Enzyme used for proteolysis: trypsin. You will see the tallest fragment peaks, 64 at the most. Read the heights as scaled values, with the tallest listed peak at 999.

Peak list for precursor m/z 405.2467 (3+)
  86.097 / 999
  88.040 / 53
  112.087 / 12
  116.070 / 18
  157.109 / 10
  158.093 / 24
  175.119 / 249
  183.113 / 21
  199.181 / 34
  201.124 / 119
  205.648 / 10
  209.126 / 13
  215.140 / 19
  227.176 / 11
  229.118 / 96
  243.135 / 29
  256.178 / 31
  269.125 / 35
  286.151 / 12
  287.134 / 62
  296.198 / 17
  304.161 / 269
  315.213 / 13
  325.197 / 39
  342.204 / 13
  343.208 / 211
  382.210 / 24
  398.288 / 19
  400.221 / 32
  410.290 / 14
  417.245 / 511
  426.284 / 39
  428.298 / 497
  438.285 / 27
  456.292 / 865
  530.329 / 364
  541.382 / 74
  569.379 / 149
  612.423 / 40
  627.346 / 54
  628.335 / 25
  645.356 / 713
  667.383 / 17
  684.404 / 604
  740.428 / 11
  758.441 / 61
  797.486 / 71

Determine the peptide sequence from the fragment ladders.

Given a precursor m/z of 405.2467 and a charge of 3+, the neutral mass equals 1212.718 Da.

y series, reading in from the C-terminus, initial value water plus a proton (19.018):
y1 175.119: +156.101 = R
y2 304.161: +129.042 = E
y3 417.245: +113.084 = L/I
y4 530.329: +113.084 = L/I
y5 645.356: +115.027 = D
y6 758.441: +113.085 = L/I
Delta (MH+ - last y): 455.28 = a gap that this step does not resolve

From a start of one proton (1.007), the b ions read from the N-terminal end:
b2 256.178: +255.171 = a mass that would fit R + V
b3 343.208: +87.030 = S
b4 456.292: +113.084 = L/I
b5 569.379: +113.087 = L/I
b6 684.404: +115.025 = D
b7 797.486: +113.082 = L/I
Delta mass, final b ion to full peptide (MH+ minus water): 398.23 = a gap that this step does not resolve

Combined: [255.171 Da]SLLDLLER. These steps give only the mass of each gap. Leu and Ile weigh the same, so both are written L.

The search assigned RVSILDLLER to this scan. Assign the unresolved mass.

The gap of 255.171 is RV, calculated 255.170.
Its calculated mass is 1212.719 Da, and the precursor gives 1212.718.

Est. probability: 99%
Fragment assignments: immonium L/I = 86.097 | immonium D = 88.040 | immonium R-NH3 = 112.087 | y(1)-H2O+ = 157.109 | y(1)-NH3+ = 158.093 | y(1)+ = 175.119 | internal SI-H2O = 183.113 | internal IL-CO = 199.181 | internal SI = 201.124 | y(3)++ = 209.126 | internal LE-CO = 215.140 | internal IL = 227.176 | internal LD = 229.118 | internal LE = 243.135 | b(2)+ = 256.178 | y(2)-H2O+ = 286.151 | y(2)-NH3+ = 287.134 | y(2)+ = 304.161 | a(3)+ = 315.213 | b(3)-H2O+ = 325.197 | internal ILD = 342.204 | b(3)+ = 343.208 | y(3)-NH3+ = 400.221 | y(3)+ = 417.245 | a(4)+ = 428.298 | b(4)-H2O+ = 438.285 | b(4)+ = 456.292 | y(4)+ = 530.329 | a(5)+ = 541.382 | b(5)+ = 569.379 | y(5)-H2O+ = 627.346 | y(5)-NH3+ = 628.335 | y(5)+ = 645.356 | b(6)+ = 684.404 | y(6)-H2O+ = 740.428 | y(6)+ = 758.441 | b(7)+ = 797.486